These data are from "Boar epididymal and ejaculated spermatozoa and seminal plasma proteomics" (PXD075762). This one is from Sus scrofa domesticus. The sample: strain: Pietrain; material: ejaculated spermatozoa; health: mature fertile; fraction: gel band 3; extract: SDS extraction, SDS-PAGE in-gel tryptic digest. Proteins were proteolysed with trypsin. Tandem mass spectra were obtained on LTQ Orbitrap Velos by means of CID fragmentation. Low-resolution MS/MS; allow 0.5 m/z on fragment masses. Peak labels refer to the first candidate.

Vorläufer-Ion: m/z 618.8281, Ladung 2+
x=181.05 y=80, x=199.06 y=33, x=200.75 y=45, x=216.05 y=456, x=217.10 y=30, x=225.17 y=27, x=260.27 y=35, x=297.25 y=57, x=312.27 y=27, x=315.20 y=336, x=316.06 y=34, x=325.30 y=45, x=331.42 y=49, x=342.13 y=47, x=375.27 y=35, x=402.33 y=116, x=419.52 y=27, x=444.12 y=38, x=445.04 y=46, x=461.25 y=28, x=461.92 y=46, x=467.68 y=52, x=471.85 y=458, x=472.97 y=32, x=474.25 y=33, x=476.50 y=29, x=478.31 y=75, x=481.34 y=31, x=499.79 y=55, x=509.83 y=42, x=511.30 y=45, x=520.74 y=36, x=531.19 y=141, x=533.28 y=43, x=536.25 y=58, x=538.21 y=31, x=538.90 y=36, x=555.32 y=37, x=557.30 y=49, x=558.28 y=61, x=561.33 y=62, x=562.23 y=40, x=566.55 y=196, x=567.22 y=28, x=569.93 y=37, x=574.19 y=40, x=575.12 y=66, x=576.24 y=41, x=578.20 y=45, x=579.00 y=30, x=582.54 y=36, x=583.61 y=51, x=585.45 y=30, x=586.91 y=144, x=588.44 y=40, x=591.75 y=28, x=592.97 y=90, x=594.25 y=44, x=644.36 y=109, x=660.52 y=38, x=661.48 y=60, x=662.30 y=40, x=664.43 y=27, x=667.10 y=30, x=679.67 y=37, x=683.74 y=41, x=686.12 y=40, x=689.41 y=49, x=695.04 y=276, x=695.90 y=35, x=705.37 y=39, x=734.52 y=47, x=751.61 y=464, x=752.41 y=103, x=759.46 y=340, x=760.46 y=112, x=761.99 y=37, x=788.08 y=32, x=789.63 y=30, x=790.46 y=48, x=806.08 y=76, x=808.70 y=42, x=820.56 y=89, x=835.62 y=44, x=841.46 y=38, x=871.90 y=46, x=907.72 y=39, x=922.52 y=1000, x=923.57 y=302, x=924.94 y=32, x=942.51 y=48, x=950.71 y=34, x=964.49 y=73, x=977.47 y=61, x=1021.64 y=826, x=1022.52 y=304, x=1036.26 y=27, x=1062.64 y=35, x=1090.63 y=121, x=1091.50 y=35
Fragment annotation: 199.06 (b2-17), 216.05 (b2), 260.27 (y2), 297.25 (b3-18), 315.20 (b3), 331.42 (y3), 402.33 (y4), 461.25 (b4-17), 478.31 (b4), 531.19 (y5), 566.55 (y10-18(2+)), 644.36 (y6), 689.41 (b6-17), 759.46 (y7), 760.46 (y7 13C), 922.52 (y8), 923.57 (y8 13C), 977.47 (b9), 1021.64 (y9), 1022.52 (y9 13C), 1090.63 (b10), 1091.50 (b10 13C)
Proposed peptide: SQVYDLEAALK
Confidence in the match: 0.99
Molecular formula: C55H89N13O19; Precursor mass error: +1.5 ppm; Backbone bonds with an ion: 9 of 10